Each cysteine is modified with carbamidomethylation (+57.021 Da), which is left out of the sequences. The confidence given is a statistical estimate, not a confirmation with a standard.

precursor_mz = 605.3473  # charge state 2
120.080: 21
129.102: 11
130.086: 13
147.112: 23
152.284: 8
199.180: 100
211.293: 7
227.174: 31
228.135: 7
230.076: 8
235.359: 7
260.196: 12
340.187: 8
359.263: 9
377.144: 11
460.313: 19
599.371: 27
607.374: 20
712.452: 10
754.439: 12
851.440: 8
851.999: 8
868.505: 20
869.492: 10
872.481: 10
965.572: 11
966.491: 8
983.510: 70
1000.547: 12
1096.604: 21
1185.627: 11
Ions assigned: 199.180 a2, 983.510 y8, 227.174 b2, 147.112 y1, 120.080 immonium F, 1096.604 y9, 868.505 y7, 607.374 y5, 460.313 y4, 130.086 y1-NH3, 260.196 y2, 754.439 y6, 129.102 y1-H2O, 377.144 internal DNF, 359.263 y3, 966.491 y8-NH3, 230.076 internal DN, 851.440 b7
ID: LLDNFFTVIK
Confidence in the match: 99%
Modifications: none
Precursor mass error: -0.4 ppm
Bond coverage: 9 of 9
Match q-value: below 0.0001
Protein match: RNA interference defective protein 10 (rde-10, Q9N3S2)
Location: 411-420

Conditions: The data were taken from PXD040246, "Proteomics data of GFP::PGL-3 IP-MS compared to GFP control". The sample derives from Caenorhabditis elegans. The protease used was trypsin. These are HCD spectra acquired on Orbitrap Exploris 480.